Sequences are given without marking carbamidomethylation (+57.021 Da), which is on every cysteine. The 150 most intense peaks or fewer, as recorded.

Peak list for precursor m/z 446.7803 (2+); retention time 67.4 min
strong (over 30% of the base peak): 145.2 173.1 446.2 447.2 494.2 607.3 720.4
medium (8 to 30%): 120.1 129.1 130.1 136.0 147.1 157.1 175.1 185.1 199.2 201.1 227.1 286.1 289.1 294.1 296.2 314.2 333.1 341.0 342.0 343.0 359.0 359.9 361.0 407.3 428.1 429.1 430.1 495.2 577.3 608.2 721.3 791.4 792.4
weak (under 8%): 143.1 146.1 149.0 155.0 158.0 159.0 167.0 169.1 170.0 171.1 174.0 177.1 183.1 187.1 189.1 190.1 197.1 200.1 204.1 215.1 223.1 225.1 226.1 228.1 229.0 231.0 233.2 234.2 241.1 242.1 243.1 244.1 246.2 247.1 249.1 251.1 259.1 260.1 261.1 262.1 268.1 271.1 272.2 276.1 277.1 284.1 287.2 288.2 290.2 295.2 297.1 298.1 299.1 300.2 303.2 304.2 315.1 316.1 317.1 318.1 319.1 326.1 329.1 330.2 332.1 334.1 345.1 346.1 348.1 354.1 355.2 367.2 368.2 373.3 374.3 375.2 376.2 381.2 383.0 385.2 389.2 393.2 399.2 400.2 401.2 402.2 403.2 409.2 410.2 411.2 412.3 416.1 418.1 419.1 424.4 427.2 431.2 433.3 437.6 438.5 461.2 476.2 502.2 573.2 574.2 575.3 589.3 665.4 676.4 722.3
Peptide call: TALISLFK (confidence 0.99)
Mods: none; Molecular formula: C43H73N9O11; Theoretical neutral mass: 891.5430 Da; Mass error: +3.5 ppm; Matched intensity: 35%; Backbone bonds with an ion: 7 of 7; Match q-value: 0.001; Source protein: Apoptosis inhibitor 5 (A0A913XP75); Neutral mass: 891.546 Da; Residues whose order the peaks leave open: none
Fragment matches: 147.1 (y1); 294.1 (y2); 407.3 (y3); 494.2 (y4); 607.3 (y5); 720.4 (y6); 791.4 (y7); 173.1 (b2); 286.1 (b3); 399.2 (b4); 129.1 (y1-H2O); 276.1 (y2-H2O); 476.2 (y4-H2O); 589.3 (y5-H2O); 155.0 (b2-H2O); 268.1 (b3-H2O); 381.2 (b4-H2O); 145.2 (a2); 120.1 (immonium F); 495.2 (y4+i); 608.2 (y5+i); 721.3 (y6+i); 792.4 (y7+i)

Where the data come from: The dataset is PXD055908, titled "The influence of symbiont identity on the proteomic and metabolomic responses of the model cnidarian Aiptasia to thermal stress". Organism(s): Exaiptasia diaphana. Recorded for this sample: material: host tissue fraction (symbionts removed). The protein sample was treated with trypsin for digestion. Instrument: Orbitrap Fusion Lumos, HCD. MS2 resolution: low (0.5 m/z tolerance).